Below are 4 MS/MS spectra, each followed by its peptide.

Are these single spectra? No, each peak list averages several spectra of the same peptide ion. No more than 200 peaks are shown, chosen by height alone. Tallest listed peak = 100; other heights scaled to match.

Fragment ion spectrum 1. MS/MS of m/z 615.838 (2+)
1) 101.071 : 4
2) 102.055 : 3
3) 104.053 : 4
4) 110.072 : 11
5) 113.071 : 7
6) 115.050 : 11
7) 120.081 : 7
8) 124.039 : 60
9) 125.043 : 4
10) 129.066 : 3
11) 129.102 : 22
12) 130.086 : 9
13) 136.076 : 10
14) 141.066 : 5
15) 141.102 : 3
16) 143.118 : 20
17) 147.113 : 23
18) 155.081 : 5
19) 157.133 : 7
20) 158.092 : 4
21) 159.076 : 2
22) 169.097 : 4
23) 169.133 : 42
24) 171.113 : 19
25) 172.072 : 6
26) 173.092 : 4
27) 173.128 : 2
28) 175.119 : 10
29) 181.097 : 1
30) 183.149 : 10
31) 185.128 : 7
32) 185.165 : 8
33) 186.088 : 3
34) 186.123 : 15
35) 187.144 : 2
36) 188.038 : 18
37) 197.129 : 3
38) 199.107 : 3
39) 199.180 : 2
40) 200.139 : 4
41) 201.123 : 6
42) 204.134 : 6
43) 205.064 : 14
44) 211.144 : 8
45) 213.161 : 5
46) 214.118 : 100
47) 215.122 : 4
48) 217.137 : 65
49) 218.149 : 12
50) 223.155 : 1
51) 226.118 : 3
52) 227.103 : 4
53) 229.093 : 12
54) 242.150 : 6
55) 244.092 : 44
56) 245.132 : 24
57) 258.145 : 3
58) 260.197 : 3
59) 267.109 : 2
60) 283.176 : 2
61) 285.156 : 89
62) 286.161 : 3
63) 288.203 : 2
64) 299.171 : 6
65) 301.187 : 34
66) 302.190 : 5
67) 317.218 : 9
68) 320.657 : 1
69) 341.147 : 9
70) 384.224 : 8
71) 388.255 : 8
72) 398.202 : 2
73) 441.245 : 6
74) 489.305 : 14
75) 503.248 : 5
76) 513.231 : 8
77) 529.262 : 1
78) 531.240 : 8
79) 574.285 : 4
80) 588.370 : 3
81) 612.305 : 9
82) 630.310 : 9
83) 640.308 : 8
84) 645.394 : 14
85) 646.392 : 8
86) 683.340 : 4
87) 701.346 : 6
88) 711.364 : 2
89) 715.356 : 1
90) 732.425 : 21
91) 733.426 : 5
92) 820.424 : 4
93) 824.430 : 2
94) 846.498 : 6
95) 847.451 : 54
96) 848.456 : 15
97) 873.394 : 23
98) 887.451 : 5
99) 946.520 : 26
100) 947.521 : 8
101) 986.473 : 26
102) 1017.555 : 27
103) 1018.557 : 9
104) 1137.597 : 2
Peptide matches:
* [Carbamyl]-AVAVDSGVTAVAK (prob. 0.99)
Fragment annotation:
147.113,y1
218.149,y2
317.218,y3
388.255,y4
489.305,y5
588.370,y6
645.394,y7
732.425,y8
847.451,y9
946.520,y10
1017.555,y11
115.050,b1
214.118,b2
285.156,b3
384.224,b4
129.102,y1-H2O
130.086,y1-NH3
200.139,y2-H2O
201.123,y2-NH3
186.123,a2
242.150,AVA internal
258.145,GVT internal
215.122,b2 13C
286.161,b3 13C
646.392,y7 13C
733.426,y8 13C
848.456,y9 13C
947.521,y10 13C
1018.557,y11 13C

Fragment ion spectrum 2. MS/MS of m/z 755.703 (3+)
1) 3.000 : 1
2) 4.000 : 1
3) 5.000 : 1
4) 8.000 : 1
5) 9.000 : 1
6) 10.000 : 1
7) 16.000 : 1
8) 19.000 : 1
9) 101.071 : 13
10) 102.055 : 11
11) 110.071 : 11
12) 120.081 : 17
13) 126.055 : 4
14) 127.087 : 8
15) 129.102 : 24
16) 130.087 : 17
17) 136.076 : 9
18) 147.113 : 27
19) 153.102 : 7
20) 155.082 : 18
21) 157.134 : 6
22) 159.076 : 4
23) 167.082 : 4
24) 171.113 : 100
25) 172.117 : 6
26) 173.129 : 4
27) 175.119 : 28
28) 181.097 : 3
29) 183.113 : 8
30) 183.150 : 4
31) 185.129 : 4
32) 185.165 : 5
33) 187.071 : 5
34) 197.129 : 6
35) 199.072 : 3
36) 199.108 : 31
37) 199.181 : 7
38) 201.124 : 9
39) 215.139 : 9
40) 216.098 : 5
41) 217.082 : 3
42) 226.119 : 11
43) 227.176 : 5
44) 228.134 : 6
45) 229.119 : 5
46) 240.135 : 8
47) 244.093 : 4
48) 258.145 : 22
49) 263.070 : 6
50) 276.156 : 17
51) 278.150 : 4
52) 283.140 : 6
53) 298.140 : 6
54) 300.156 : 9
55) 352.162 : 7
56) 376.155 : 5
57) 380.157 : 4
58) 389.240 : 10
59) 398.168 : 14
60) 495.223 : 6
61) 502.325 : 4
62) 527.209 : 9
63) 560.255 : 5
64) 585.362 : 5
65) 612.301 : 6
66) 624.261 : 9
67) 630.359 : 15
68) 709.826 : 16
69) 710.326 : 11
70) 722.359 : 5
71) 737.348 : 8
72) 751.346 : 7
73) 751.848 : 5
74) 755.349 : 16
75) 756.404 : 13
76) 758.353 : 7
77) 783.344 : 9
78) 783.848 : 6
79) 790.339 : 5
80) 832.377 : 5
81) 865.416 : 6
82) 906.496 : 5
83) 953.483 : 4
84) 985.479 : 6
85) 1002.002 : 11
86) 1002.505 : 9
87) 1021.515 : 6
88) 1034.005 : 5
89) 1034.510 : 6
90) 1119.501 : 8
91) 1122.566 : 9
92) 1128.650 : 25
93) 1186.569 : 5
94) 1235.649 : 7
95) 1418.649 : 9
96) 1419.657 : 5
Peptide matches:
* TPPGAGDEIQLTDAIDM[Oxidation]LIEK, carrying a sodium ion in place of a proton (+21.982 Da) at an undetermined site (prob. 0.90)
Fragment annotation:
147.113,y1
276.156,y2
389.240,y3
502.325,y4
1186.569,y10
985.479,y18++
1034.005,y19++
199.108,b2
129.102,y1-H2O
130.087,y1-NH3
258.145,y2-H2O
585.362,y5-CH4SO
906.496,y8-CH4SO
1021.515,y9-CH4SO
1122.566,y10-CH4SO
1235.649,y11-CH4SO
953.483,y18-CH4SO++
1002.002,y19-CH4SO++
181.097,b2-H2O
278.150,b3-H2O
171.113,a2
226.119,PGA internal
244.093,AGD internal
283.140,PGAG internal
300.156,DAI internal
398.168,PGAGD internal
495.223,PPGAGD internal
527.209,PGAGDE internal
101.071,imm(Q)
102.055,imm(E)
172.117,a2 13C
1002.505,y19-CH4SO++ 13C
1034.510,y19++ 13C

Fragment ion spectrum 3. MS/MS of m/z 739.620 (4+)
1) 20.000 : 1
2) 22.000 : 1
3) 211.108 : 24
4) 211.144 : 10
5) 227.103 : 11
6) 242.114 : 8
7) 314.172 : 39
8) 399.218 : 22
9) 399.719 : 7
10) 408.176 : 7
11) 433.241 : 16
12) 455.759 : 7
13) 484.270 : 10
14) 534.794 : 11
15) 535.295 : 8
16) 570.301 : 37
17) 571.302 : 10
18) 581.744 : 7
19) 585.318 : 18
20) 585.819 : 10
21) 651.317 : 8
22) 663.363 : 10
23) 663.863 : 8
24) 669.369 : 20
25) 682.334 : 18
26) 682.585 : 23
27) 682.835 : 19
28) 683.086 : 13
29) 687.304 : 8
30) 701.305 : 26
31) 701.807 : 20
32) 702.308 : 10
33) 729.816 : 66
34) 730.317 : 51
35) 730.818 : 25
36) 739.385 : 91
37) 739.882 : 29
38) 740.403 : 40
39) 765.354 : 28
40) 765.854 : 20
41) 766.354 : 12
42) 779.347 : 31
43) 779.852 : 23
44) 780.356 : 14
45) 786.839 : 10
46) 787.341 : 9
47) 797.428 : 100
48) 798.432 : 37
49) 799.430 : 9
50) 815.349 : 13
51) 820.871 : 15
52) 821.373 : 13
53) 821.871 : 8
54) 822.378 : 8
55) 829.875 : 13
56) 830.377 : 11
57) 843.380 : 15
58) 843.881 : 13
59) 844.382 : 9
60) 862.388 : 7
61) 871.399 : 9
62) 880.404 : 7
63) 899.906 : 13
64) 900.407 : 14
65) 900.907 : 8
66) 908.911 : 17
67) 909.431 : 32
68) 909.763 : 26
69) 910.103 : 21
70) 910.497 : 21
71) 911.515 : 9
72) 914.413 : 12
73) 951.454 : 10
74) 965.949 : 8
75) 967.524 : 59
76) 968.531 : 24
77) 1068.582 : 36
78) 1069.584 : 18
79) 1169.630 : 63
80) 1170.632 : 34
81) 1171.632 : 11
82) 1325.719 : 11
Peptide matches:
* INPEANHEHVCLLGCGVTTGIGAVHNTAK (prob. 0.90)
Fragment annotation:
433.241,y4
570.301,y5
669.369,y6
797.428,y8
399.218,y8++
455.759,y9++
484.270,y10++
1068.582,y11
534.794,y11++
1169.630,y12
585.318,y12++
1325.719,y14
663.363,y14++
682.835,y27++++
211.108,b2-NH3
227.103,PE internal
399.719,y8++ 13C
535.295,y11++ 13C
571.302,y5 13C
585.819,y12++ 13C
663.863,y14++ 13C
683.086,y27++++ 13C
798.432,y8 13C
799.430,y8 13C2
1069.584,y11 13C
1170.632,y12 13C
1171.632,y12 13C2

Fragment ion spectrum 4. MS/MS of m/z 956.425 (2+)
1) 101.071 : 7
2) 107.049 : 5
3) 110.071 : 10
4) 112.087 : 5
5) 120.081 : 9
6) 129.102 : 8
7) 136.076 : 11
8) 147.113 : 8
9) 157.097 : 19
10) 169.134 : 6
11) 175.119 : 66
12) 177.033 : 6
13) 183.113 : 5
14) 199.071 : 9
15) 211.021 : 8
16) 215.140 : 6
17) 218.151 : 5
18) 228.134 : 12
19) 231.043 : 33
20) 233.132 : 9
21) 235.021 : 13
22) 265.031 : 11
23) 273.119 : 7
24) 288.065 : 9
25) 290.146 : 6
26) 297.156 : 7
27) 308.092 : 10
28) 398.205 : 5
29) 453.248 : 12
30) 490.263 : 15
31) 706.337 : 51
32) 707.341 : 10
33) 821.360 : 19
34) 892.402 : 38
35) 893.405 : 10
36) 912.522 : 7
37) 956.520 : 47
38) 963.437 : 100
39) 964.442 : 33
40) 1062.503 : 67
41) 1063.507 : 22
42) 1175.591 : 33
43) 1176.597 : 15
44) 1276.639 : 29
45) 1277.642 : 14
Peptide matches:
* VGAC[Glutathione]TLVAADSETVDR (prob. 0.99)
Fragment annotation:
175.119,y1
290.146,y2
490.263,y4
706.337,y6
821.360,y7
892.402,y8
963.437,y9
1062.503,y10
1175.591,y11
1276.639,y12
157.097,b2
228.134,b3
273.119,y2-NH3
129.102,a2
215.140,TL internal
112.087,imm(R-NH3)
707.341,y6 13C
893.405,y8 13C
964.442,y9 13C
1063.507,y10 13C
1176.597,y11 13C
1277.642,y12 13C

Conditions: The biological source of the sample is Escherichia coli. The peptide ions were fragmented by HCD.